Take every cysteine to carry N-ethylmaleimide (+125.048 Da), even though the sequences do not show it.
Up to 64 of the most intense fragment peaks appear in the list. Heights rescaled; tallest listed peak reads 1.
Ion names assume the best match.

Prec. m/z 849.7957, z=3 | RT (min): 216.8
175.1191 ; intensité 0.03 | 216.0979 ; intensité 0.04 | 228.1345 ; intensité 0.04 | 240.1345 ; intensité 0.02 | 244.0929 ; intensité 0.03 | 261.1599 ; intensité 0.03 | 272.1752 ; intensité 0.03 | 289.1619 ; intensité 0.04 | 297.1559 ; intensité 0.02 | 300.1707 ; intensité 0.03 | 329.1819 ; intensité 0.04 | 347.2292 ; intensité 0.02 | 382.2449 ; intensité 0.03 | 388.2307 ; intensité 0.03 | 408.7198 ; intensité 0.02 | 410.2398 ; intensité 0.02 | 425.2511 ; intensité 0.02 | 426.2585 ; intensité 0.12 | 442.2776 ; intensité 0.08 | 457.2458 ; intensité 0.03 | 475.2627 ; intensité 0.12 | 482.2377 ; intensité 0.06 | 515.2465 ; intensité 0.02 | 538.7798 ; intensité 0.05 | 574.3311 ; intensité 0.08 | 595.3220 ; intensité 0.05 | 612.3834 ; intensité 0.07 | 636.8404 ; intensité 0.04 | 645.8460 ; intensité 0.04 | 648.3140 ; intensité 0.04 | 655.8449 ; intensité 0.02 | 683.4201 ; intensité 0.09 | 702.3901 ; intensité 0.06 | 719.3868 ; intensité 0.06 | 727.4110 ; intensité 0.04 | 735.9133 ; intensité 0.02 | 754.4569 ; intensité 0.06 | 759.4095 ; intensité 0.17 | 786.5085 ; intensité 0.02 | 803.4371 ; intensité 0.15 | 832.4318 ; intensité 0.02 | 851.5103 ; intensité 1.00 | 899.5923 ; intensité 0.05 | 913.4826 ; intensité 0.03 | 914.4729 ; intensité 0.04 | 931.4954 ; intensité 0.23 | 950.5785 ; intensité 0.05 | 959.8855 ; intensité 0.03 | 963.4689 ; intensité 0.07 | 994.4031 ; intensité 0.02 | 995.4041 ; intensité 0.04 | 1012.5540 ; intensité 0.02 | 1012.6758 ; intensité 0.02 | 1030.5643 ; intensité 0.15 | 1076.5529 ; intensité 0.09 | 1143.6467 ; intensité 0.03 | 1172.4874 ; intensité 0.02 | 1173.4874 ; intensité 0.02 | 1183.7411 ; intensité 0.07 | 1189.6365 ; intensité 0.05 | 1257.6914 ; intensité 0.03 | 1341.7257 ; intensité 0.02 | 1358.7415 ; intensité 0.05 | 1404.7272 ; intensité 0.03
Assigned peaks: [(175.1191, "y1"), (289.1619, "y2"), (329.1819, "internal ITN"), (388.2307, "y3"), (475.2627, "y4"), (574.3311, "y5"), (702.3901, "y6"), (719.3868, "b6"), (727.4110, "y13-18^2"), (803.4371, "y7"), (913.4826, "y8-18"), (914.4729, "y8-17"), (931.4954, "y8"), (963.4689, "b8"), (1012.5540, "y9-18"), (1030.5643, "y9"), (1076.5529, "b9"), (1143.6467, "y10"), (1189.6365, "b10"), (1257.6914, "y11"), (1358.7415, "y12"), (1404.7272, "b12")]
Possible identities:
1) FPLTM(ox)LPM(ox)LITNLVQTQVSVNR: confident
Modified residues: oxidation on M5 and oxidation on M8
Bonds covered: 15 of 21
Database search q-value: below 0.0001
From protein: ABC-type glutathione-S-conjugate transporter (MRP, Q7KTC0)

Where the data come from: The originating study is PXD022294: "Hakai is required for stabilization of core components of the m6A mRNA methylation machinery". Sample organism: Drosophila melanogaster. S2R+ cells depleted by dsRNA over 6 days, MG132 for 6 h before RIPA lysis; SILAC heavy/light lysates mixed 1:1, in-gel trypsin digestion, C18 StageTips; LC-MS/MS on Q Exactive Plus, MaxQuant quantification. Sample conditions: strain: S2R+; material: cells; genotype: control knockdown (lacZ dsRNA). The protease here was trypsin. MS2 spectra: HCD, acquired on Q Exactive Plus.